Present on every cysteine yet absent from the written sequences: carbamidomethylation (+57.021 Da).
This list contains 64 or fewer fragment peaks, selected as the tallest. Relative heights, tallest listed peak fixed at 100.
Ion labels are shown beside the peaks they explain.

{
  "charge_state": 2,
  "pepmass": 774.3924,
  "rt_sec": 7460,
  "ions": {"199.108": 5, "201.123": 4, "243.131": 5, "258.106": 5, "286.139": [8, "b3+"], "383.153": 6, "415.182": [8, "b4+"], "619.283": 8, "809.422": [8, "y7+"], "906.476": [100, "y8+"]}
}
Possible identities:
1. GDIEQVPPMYSALK | 0.90
Chemical formula: C69H110N16O22S; Monoisotopic mass: 1546.7701 Da; Intensity explained: 78%; Bonds covered: 4 of 13

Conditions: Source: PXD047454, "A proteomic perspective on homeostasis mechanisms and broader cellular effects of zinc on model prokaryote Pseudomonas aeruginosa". The sample was taken from Pseudomonas aeruginosa PAO1. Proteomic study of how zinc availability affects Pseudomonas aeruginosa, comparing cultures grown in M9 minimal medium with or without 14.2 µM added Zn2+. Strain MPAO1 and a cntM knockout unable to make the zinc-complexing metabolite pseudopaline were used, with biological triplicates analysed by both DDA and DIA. Sample conditions: material: cells; medium: M9 minimal medium; time: 16 h (mid-log phase). The peptides come from proteins digested with trypsin. Acquisition was done on Q Exactive.